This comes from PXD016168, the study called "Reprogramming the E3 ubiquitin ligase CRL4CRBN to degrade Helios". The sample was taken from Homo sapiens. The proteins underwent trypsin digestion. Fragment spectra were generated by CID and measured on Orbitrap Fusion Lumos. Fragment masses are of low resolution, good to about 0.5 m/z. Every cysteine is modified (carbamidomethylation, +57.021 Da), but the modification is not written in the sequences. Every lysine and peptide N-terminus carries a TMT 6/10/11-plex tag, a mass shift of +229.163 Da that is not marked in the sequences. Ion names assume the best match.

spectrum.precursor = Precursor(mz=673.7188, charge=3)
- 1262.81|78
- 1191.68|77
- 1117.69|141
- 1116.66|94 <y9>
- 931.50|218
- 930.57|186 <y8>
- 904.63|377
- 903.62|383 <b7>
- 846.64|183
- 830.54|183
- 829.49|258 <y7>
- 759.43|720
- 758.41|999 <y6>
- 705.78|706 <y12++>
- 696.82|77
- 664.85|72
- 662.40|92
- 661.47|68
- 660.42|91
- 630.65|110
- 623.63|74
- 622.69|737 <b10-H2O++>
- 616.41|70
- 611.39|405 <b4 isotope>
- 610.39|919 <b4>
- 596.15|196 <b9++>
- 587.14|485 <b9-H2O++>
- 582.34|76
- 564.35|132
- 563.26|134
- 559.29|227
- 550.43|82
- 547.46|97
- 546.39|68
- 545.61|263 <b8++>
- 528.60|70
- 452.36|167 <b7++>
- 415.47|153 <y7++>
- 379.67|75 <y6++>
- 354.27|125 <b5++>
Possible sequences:
  VPLAPPVWTAPTFTHR: 90%
Modified residues: only the fixed ones; Calculated monoisotopic mass: 2018.1305 Da; Matched intensity: 64%; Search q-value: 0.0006; Taxon: Homo sapiens; Neutral mass: 2018.135 Da